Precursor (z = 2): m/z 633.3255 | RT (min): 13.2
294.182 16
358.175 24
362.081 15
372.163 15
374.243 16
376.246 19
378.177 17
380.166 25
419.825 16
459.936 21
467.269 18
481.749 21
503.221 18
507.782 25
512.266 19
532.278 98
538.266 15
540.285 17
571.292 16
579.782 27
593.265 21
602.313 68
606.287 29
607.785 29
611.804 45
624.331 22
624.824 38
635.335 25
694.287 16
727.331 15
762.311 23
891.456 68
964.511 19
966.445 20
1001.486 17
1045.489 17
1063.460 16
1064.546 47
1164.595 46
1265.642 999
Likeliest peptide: TTTAEMKENIK (good)
Modifications: none
Chemical formula: C52H92N14O20S
Calculated mass: 1264.6333 Da
Precursor mass error: +2.5 ppm
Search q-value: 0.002
Organism: Flavobacterium johnsoniae
Neutral mass: 1264.636 Da
Assigned peaks: {"374.243": "y3", "891.456": "y7", "481.749": "y8^2", "532.278": "y9^2", "1164.595": "y10", "624.331": "prec-18^2", "1265.642": "prec"}

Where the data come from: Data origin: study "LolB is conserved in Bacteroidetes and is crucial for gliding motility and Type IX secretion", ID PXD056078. The sample was prepared from Flavobacterium johnsoniae. Protease used: trypsin. MS used: timsTOF Pro.